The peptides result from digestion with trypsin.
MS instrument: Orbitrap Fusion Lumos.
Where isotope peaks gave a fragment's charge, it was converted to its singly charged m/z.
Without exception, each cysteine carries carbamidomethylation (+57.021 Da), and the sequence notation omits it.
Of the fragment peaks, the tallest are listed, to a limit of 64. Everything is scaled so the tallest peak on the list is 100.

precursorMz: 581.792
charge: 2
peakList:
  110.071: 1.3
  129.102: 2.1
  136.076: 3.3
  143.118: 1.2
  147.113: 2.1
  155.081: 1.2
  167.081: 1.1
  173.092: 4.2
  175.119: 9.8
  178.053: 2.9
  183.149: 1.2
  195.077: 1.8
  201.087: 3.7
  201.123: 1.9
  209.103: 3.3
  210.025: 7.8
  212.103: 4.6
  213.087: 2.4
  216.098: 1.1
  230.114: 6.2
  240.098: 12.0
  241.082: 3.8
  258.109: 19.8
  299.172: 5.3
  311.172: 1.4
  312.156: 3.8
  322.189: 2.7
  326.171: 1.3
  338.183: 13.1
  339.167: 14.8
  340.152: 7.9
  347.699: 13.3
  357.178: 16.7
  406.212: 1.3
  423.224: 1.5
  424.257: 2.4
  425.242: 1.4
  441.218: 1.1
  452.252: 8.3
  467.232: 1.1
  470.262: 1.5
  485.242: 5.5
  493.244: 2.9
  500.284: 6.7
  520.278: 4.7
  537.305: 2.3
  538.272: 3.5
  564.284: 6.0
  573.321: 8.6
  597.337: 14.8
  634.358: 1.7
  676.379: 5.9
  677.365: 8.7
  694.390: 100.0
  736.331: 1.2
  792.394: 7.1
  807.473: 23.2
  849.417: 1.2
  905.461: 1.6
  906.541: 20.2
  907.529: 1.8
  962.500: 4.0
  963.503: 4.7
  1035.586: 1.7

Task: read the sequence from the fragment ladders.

A neutral mass of 1161.569 Da follows from the precursor at m/z 581.792 with charge 2+.

The y series is read from the C-terminus and starts from water plus a proton (19.018):
y1 147.113: +128.095 = K
y3 406.212: +259.099 = possibly C(+57.02) + V, or M + Q (order not shown)
y4 493.244: +87.032 = S
y5 564.284: +71.040 = A
y6 677.365: +113.081 = L/I
y7 792.394: +115.029 = D
y9 962.500: +170.106 = possibly A + V, or G + L/I (order not shown)
Delta (MH+ - last y): 200.08 = possibly A + E (order not shown)

b series, read from the N-terminus, beginning at a proton (1.007):
b2 201.087: +200.080 = possibly A + E (order not shown)
b3 258.109: +57.022 = G

From b 258.109, y 792.394 and the neutral mass: 113.08 = L/I

Putting the steps together: (200.080 Da)GLDLAS(259.099 Da)K. This is not a full sequence. L = Leu or Ile.

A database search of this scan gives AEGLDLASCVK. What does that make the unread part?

200.080 = AE (calculated 200.080)
259.099 = C[+57.0215]V (calculated 259.099)
Peptide mass: 1161.570 Da (calculated).

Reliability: 99%
Interpreted peaks: 129.102 -> y1-18, 147.113 -> y1, 173.092 -> a2, 201.087 -> b2, 230.114 -> a3, 240.098 -> b3-18, 258.109 -> b3, 406.212 -> y3, 493.244 -> y4, 564.284 -> y5, 677.365 -> y6, 792.394 -> y7, 962.500 -> y9, 963.503 -> y9 iso1